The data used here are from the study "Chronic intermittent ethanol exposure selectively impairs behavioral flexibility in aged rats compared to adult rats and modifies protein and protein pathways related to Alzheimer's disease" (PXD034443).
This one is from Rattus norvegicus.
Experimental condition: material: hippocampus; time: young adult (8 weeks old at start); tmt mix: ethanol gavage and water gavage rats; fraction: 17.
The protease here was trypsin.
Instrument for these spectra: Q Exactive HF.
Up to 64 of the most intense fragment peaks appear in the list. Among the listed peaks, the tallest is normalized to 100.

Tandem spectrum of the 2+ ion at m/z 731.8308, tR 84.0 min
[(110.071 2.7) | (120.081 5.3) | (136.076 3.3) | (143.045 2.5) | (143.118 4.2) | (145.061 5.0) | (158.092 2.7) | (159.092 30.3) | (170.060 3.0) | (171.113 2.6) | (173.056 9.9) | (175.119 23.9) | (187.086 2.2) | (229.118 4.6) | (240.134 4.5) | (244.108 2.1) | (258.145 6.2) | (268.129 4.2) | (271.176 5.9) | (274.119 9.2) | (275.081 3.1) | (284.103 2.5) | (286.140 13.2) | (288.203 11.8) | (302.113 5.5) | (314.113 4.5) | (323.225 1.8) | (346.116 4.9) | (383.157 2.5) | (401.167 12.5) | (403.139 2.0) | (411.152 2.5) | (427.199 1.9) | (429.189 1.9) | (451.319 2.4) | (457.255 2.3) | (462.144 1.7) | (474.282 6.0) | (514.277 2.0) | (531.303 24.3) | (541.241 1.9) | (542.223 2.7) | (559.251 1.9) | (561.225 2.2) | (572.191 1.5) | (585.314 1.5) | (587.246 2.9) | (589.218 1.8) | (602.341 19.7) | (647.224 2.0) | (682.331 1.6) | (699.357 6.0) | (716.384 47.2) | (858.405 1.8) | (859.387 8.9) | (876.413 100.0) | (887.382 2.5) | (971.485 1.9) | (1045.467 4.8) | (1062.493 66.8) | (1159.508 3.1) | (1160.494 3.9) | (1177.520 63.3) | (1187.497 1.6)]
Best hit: DGLDWC[+57.0215]NAGWLR
Match confidence: high
Matched intensity: 90%
Backbone bonds with an ion: 10 of 11
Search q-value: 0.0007
Measured neutral mass: 1461.647 Da
Residues whose order the peaks leave open: D1-G2
Annotation: 143.12: internal GL-CO | 145.06: a2+ | 158.09: y1-NH3+ | 159.09: imm W | 171.11: internal GL | 173.06: b2+ | 175.12: y1+ | 229.12: internal LD | 244.11: internal GW | 258.15: a3+ | 268.13: b3-H2O+ | 271.18: y2-NH3+ | 274.12: internal DW-CO | 275.08: internal C[+57.0215]N | 286.14: b3+ | 288.20: y2+ | 302.11: internal DW | 346.12: internal C[+57.0215]NA | 383.16: b4-H2O+ | 401.17: b4+ | 403.14: internal C[+57.0215]NAG | 429.19: internal NAGW | 457.26: y3-NH3+ | 462.14: internal DWC[+57.0215] | 474.28: y3+ | 514.28: y4-NH3+ | 531.30: y4+ | 559.25: a5+ | 585.31: y5-NH3+ | 587.25: b5+ | 602.34: y5+ | 699.36: y6-NH3+ | 716.38: y6+ | 859.39: y7-NH3+ | 876.41: y7+ | 1045.47: y8-NH3+ | 1062.49: y8+ | 1159.51: y9-H2O+ | 1160.49: y9-NH3+ | 1177.52: y9+